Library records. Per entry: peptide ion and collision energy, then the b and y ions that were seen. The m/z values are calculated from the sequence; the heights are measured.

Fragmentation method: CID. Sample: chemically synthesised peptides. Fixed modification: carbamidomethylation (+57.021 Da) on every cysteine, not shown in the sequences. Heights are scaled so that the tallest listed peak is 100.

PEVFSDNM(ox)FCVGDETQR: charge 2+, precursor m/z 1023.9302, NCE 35
303.178 3 y2
326.171 9 b3
404.225 17 y3
473.239 11 b4
482.711 3 y8 2+
533.268 35 y4
556.245 2 y9 2+
560.271 6 b5
629.763 8 y10 2+
648.295 20 y5
675.298 20 b6
686.785 5 y11 2+
705.316 100 y6
744.298 17 y12 2+
787.814 5 y13 2+
789.341 8 b7
804.385 39 y7
861.348 14 y14 2+
910.883 11 y15 2+
936.377 15 b8
964.415 48 y8
975.404 8 y16 2+
1083.445 9 b9
1111.484 47 y9
1243.476 9 b10
1258.519 9 y10
1342.544 27 b11
1372.562 45 y11
1399.566 5 b12
1487.589 23 y12
1514.593 17 b13
1574.621 42 y13
1643.635 8 b14
1721.689 21 y14
1744.683 3 b15
1820.758 3 y15
1872.741 5 b16

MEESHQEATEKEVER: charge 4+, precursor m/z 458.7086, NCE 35
175.119 2 y1
261.090 8 b2
307.616 2 b5 2+
330.687 2 y5 2+
371.645 1 b6 2+
390.133 2 b3
395.209 1 y6 2+
403.230 3 y3
406.870 2 y10 3+
436.166 1 b7 2+
445.733 2 y7 2+
452.557 4 y11 3+
481.567 23 y12 3+
524.581 54 y13 3+
532.273 5 y4
545.772 5 y9 2+
553.239 1 b14 3+
567.596 100 y14 3+
609.802 7 y10 2+
614.224 2 b5
678.331 2 y11 2+
721.847 4 y12 2+

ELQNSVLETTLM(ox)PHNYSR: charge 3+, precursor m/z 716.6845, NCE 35
243.134 4 b2
338.662 9 y5 2+
371.193 2 b3
387.188 15 y6 2+
425.214 1 y3
460.706 36 y7 2+
485.235 2 b4
517.248 11 y8 2+
539.257 3 y4
567.772 17 y9 2+
572.267 4 b5
618.296 44 y10 2+
671.336 4 b6
676.316 4 y5
682.817 51 y11 2+
739.359 100 y12 2+
773.369 10 y6
784.420 3 b7
788.893 72 y13 2+
832.409 42 y14 2+
862.420 1 b15 2+
889.431 73 y15 2+
913.463 1 b8
920.404 3 y7
953.460 34 y16 2+
987.467 2 b17 2+
1033.488 1 y8

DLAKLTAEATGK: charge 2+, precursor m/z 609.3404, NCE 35
204.134 3 y2
229.118 10 b2
300.155 8 b3
305.182 6 y3
376.219 13 y4
428.250 7 b4
459.766 29 y9 2+
495.285 30 y10 2+
505.262 9 y5
507.777 1 b10 2+
541.334 21 b5
551.827 48 y11 2+
576.299 19 y6
642.382 6 b6
677.346 72 y7
713.419 3 b7
790.430 100 y8
842.462 8 b8
913.499 5 b9
918.525 20 y9
989.563 12 y10
1014.547 4 b10
1071.568 4 b11

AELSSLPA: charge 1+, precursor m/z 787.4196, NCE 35
314.171 2 b3
401.203 1 b4
488.235 3 b5
587.340 1 y6
601.319 100 b6

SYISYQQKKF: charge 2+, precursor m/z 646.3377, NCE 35
251.103 50 b2
294.181 21 y2
364.187 14 b3
421.232 6 y6 2+
422.276 12 y3
451.219 9 b4
464.748 34 y7 2+
499.751 3 b8 2+
521.290 94 y8 2+
550.335 12 y4
563.798 24 b9 2+
602.822 13 y9 2+
614.282 6 b5
678.393 11 y5
742.341 6 b6
841.457 28 y6
870.399 12 b7
928.489 100 y7
998.494 15 b8
1041.573 29 y8
1126.589 5 b9

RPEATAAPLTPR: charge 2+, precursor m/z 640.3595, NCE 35
254.161 31 b2
272.172 15 y2
313.666 3 b6 2+
349.185 3 b7 2+
363.219 1 y7 2+
373.219 3 y3
383.204 25 b3
397.711 8 b8 2+
454.241 9 b4
504.777 5 b10 2+
553.304 4 b11 2+
555.289 5 b5
562.309 15 y11 2+
583.356 29 y5
626.326 13 b6
654.393 13 y6
697.363 59 b7
725.430 14 y7
794.416 2 b8
826.478 18 y8
897.515 82 y9
907.500 37 b9
1008.547 80 b10
1026.558 58 y10
1105.600 11 b11
1123.611 100 y11

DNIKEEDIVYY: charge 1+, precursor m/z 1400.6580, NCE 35
471.256 3 b4
600.299 12 b5
729.341 19 b6
844.368 33 b7
930.409 1 y7
957.452 40 b8
1056.521 93 b9
1058.504 10 y8
1171.588 3 y9
1219.584 100 b10
1285.631 12 y10

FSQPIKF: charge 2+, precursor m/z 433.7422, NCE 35
166.086 35 y1
235.108 21 b2
252.663 1 y4 2+
294.181 42 y2
316.692 8 y5 2+
351.203 27 b6 2+
360.208 33 y6 2+
363.166 16 b3
407.265 5 y3
460.219 1 b4
504.318 100 y4
573.303 35 b5
632.377 28 y5
701.398 37 b6
719.409 11 y6

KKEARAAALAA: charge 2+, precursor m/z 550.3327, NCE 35
257.197 2 b2
386.240 2 b3
413.748 6 b8 2+
457.277 3 b4
470.290 45 b9 2+
486.285 29 y10 2+
505.809 100 b10 2+
613.378 3 b5
643.389 2 y7
684.415 2 b6
714.426 7 y8
755.452 3 b7
826.489 6 b8
843.468 15 y9
939.573 4 b9
971.563 7 y10

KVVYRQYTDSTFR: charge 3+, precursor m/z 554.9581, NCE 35
469.266 4 b7 2+
510.267 12 y4
519.790 2 b8 2+
577.304 3 b9 2+
587.286 2 y9 2+
625.294 3 y5
668.818 10 y10 2+
671.344 1 b11 2+
718.352 100 y11 2+
726.342 3 y6
767.886 100 y12 2+

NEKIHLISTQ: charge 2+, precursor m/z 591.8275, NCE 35
244.093 6 b2
248.124 11 y2
335.156 24 y3
368.211 1 b6 2+
372.188 5 b3
406.237 2 y7 2+
424.753 12 b7 2+
448.240 12 y4
468.269 6 b8 2+
470.285 10 y8 2+
485.272 15 b4
518.793 10 b9 2+
534.806 18 y9 2+
561.324 25 y5
622.331 22 b5
698.383 19 y6
735.415 29 b6
811.467 12 y7
848.499 100 b7
935.531 15 b8
939.562 12 y8
1036.579 15 b9
1068.605 2 y9

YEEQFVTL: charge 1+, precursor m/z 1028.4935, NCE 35
293.113 2 b2
422.156 9 b3
550.214 10 b4
607.345 3 y5
697.283 22 b5
736.388 1 y6
796.351 100 b6
897.399 35 b7

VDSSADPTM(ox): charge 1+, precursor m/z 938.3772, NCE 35
267.101 5 y2
364.154 100 y3
479.181 36 y4
550.218 9 y5
575.231 15 b6
637.250 5 y6
672.284 2 b7
724.282 23 y7
773.331 45 b8
839.309 2 y8